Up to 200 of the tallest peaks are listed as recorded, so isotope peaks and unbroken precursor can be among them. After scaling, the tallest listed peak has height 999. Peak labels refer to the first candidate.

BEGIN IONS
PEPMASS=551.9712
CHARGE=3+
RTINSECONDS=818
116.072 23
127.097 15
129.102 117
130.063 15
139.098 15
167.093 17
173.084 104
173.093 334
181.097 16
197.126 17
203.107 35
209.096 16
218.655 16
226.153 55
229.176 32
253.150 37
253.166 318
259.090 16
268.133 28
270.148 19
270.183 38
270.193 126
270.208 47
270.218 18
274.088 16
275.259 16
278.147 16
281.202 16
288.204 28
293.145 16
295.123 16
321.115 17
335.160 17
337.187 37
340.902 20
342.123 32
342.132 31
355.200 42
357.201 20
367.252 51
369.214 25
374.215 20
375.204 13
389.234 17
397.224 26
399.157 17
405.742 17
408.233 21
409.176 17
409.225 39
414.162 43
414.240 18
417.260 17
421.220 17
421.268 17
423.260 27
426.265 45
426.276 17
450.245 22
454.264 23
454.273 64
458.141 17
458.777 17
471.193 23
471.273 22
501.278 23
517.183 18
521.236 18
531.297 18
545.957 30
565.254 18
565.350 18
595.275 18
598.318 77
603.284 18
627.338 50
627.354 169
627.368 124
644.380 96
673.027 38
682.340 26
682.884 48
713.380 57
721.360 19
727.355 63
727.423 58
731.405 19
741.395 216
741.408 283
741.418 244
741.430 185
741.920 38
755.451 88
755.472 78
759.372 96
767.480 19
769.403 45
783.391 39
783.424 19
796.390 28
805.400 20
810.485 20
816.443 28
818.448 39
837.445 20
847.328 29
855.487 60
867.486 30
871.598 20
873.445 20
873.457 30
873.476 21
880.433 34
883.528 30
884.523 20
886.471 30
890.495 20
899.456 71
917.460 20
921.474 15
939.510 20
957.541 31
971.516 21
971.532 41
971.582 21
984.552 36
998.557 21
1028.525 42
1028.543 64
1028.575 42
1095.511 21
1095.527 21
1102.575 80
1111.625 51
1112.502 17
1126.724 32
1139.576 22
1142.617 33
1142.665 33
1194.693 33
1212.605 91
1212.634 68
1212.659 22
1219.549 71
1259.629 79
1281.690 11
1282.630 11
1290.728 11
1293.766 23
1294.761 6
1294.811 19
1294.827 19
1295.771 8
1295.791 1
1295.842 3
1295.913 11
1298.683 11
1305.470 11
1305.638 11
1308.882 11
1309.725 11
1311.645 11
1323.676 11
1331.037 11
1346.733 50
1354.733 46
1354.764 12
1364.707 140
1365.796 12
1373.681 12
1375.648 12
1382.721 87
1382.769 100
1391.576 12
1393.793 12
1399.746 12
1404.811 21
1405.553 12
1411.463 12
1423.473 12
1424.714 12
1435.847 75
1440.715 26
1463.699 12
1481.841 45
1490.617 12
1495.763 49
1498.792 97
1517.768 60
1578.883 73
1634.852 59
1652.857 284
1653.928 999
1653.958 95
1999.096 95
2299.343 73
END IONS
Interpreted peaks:
m/z 173.093: y(2)
m/z 253.166: b(2)-NH3
m/z 270.193: b(2)
m/z 337.187: int. PKE-H2O
m/z 355.200: int. PKE
m/z 357.201: y(7)++
m/z 367.252: b(3)
m/z 369.214: b(6)-H2O++
m/z 450.245: y(9)++
m/z 454.264: int. PKEV
m/z 471.273: b(8)++
m/z 545.957: parent-H2O+++
m/z 627.354: b(11)++
m/z 627.368: b(5)
m/z 682.884: b(12)-H2O++
m/z 713.380: y(7)
m/z 741.408: b(13)++
m/z 741.920: b(13)++ isotope
m/z 755.451: b(6)
m/z 867.486: b(7)-NH3
m/z 899.456: y(9)
m/z 1028.543: b(9)
m/z 1354.764: a(12)
m/z 1364.707: b(12)-H2O
m/z 1382.721: b(12)
m/z 1481.841: b(13)
m/z 1578.883: b(14)
Putative peptide: IRPPYKEGSPKEVPG (prob. 99%)
Modified residues: none | Monoisotopic mass: 1652.8886 Da | Precursor error: +1.9 ppm | Backbone bonds with an ion: 10 of 14 | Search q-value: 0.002 | Protein: Nuclear receptor coactivator 4 (NCOA4, Q13772) | Protein positions: 499-513 | Organism: Homo sapiens | Observed mass: 1652.892 Da

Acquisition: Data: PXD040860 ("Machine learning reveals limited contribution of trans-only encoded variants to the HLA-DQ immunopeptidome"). Organism(s): Homo sapiens. Sample conditions: run type: fraction series; strain: IHW09043; material: HLA-homozygous B lymphoblastoid cells; medium: RPMI with 15% fetal bovine serum and sodium pyruvate; extract: HLA-DQ-bound peptides (SPVL3 antibody affinity eluate); fraction: RP-HPLC fraction 16. Enzyme: none (no digestion step). Measured on TripleTOF 5600.